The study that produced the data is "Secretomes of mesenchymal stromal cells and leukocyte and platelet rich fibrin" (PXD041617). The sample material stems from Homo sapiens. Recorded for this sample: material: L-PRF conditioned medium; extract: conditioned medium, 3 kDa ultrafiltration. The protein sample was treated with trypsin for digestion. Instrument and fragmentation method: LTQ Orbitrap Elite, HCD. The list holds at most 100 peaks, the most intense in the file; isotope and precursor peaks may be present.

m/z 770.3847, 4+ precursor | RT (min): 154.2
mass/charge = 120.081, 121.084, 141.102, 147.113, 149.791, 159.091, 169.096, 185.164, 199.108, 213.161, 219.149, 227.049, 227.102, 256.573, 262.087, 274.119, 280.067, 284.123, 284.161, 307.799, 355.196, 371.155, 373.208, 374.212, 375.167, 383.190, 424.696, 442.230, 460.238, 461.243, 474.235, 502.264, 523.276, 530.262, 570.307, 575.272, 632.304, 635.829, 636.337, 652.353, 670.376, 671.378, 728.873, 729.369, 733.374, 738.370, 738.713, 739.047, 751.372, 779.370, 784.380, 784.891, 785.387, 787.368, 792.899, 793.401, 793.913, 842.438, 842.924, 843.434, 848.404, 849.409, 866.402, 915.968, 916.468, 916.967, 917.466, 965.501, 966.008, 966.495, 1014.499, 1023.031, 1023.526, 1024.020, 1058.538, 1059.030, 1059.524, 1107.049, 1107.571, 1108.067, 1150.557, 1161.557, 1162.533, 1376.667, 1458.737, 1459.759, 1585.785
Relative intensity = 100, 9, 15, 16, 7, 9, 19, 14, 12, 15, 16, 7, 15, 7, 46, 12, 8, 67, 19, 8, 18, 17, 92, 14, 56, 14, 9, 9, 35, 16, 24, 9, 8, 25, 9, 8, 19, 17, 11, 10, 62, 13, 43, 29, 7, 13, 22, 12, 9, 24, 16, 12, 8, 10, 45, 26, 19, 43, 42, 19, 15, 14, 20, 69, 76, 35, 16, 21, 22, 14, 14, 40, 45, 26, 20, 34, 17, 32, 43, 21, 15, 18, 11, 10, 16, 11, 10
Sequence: TC[+57.0215]LVTGFSPADVFVQWMQRGQPLSPEK
Match confidence: very high, 99%
Modified residues: carbamidomethylation on C2
Matched intensity: 79%
Backbone bonds with an ion: 19 of 26
Observed mass: 3077.510 Da
Termini: one end was not made by the enzyme
Residues the ladder does not order: T1-C2, T5-G6, Q18-Q21, P22-L23, P25-E26
Assignments: 120.08 (imm(F)) | 121.08 (imm(F) M+1) | 141.10 (int. PA-CO) | 147.11 (y1) | 159.09 (imm(W)) | 169.10 (int. PA) | 185.16 (int. LV-CO) | 199.11 (int. PE-CO) | 213.16 (int. LV) | 227.10 (int. PE) | 262.09 (b2) | 274.12 (int. C[+57.0215]L) | 284.12 (int. PAD) | 355.20 (y3-H2O) | 371.16 (int. SPAD) | 373.21 (y3) | 374.21 (y3 M+1) | 375.17 (b3) | 383.19 (int. PADV) | 442.23 (y4-H2O) | 460.24 (y4) | 461.24 (y4 M+1) | 474.24 (b4) | 530.26 (int. PADVF) | 570.31 (y10++) | 632.30 (b6) | 635.83 (y11++) | 652.35 (y6-H2O) | 670.38 (y6) | 671.38 (y6 M+1) | 728.87 (y12++) | 729.37 (y12++ M+1) | 738.37 (y19+++) | 779.37 (b7) | 784.38 (y13-NH3++) | 792.90 (y13++) | 793.40 (y13++ M+1) | 842.44 (y14++) | 848.40 (b8-H2O) | 849.41 (b8-H2O M+1) | 866.40 (b8) | 915.97 (y15++) | 916.47 (y15++ M+1) | 916.97 (y15++ M+2) | 917.47 (y15++ M+3) | 965.50 (y16++) | 966.01 (y16++ M+1) | 1014.50 (y17-NH3++) | 1023.03 (y17++) | 1023.53 (y17++ M+1) | 1024.02 (y17++ M+2) | 1058.54 (y18++) | 1059.03 (y18++ M+1) | 1059.52 (y18++ M+2) | 1107.05 (y19++) | 1150.56 (y20++)